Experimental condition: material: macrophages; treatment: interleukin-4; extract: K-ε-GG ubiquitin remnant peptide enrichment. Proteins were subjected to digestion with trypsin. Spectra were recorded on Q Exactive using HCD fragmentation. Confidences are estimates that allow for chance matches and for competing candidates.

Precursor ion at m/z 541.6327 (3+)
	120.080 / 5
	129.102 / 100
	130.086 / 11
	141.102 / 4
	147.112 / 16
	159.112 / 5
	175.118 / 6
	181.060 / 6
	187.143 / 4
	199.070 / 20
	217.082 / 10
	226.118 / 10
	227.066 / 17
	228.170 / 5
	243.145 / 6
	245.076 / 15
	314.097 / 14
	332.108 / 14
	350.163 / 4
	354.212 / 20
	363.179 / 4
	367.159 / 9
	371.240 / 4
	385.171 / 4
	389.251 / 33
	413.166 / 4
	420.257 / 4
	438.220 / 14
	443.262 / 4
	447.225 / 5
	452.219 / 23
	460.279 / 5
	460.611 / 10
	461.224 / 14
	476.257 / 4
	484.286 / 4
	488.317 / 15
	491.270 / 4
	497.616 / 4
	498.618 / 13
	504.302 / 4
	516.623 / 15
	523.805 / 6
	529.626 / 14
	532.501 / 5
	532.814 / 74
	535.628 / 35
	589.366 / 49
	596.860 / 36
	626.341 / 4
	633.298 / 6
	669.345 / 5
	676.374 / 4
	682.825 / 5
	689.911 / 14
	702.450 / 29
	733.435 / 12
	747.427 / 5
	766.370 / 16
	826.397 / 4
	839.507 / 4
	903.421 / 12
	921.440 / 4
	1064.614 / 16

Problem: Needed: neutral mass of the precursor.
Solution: 1621.876 Da, which is the difference m/z − 1.00728 multiplied by 3.

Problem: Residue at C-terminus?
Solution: Residue: lysine (K).

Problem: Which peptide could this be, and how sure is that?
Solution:
#1 EDSVKPGAHLTVK(gg)K (prob. 99%)

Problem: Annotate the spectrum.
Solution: y1-H2O (129.102), y9++ (532.814), y4 (589.366), y10++ (596.860), prec-H2O+++ (535.628), y2 (389.251), y5 (702.450), b9-H2O++ (452.219), int(KPGA) (354.212), b2-H2O (227.066), b8-H2O (766.370), y9 (1064.614), y1 (147.112), y3 (488.317), b2 (245.076), b3 (332.108), b3-H2O (314.097), y12++ (689.911), b9++ (461.224), y13+++ (498.618), b9-H2O (903.421), y1-NH3 (130.086), int(PGA) (226.118), a2 (217.082), y9-H2O++ (523.805), y13++ (747.427), y12+++ (460.279), int(VK) (228.170), b9 (921.440), b4-H2O (413.166), y8++ (484.286), y6++ (420.257), y6 (839.507), y2-H2O (371.240), int(TVK(gg)) (443.262), int(PGAHL) (476.257), int(PGAH) (363.179)